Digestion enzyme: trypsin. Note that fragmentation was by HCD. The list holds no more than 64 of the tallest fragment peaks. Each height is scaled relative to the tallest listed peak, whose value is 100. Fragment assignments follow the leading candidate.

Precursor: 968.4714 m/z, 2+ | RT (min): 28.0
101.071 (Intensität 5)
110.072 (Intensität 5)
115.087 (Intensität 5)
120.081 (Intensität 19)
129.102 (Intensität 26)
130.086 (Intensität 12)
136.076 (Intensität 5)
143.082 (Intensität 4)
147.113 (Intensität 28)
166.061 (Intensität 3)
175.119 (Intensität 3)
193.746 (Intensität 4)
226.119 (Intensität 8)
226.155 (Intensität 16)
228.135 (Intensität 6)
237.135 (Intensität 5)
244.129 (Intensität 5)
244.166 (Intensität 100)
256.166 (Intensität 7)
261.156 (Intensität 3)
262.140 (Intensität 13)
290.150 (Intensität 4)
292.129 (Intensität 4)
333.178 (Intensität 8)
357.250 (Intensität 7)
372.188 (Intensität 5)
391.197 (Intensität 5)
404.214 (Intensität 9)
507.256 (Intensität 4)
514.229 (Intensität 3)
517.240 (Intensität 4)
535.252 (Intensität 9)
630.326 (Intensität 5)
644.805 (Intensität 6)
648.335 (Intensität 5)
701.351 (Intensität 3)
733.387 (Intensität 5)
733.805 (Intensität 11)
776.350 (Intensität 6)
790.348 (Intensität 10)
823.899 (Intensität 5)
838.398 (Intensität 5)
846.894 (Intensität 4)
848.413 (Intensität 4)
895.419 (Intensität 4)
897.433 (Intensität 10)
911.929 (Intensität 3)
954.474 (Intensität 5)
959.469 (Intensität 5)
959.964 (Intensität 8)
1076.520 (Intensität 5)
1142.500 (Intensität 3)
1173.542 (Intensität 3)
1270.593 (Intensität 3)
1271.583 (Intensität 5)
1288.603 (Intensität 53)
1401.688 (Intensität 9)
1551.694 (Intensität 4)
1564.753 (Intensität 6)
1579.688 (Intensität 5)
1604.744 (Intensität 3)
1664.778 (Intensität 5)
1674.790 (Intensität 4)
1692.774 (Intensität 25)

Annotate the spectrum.
| m/z | ion |
|---|---|
| 147.113 | y1 |
| 404.214 | y3 |
| 733.387 | y6 |
| 848.413 | y7 |
| 1076.520 | y9 |
| 1288.603 | y11 |
| 644.805 | y11^2 |
| 1401.688 | y12 |
| 701.351 | y12^2 |
| 1564.753 | y13 |
| 244.129 | b3 |
| 372.188 | b4 |
| 535.252 | b5 |
| 648.335 | b6 |
| 895.419 | b16^2 |
| 129.102 | y1-H2O |
| 130.086 | y1-NH3 |
| 1173.542 | y10-H2O |
| 1270.593 | y11-H2O |
| 1271.583 | y11-NH3 |
| 1674.790 | y14-H2O |
| 838.398 | y14-NH3^2 |
| 226.119 | b3-H2O |
| 517.240 | b5-H2O |
| 630.326 | b6-H2O |
| 507.256 | a5 |
| 959.469 | parent-H2O^2 |
| 959.964 | parent-NH3^2 |
| 228.135 | internal VQ |
| 292.129 | internal QY |
| 391.197 | internal VQY |
| 101.071 | immonium Q |
| 136.076 | immonium Y |

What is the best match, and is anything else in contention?
GSVQYLPDLDDKNSQEK
Confidence: secure, 99%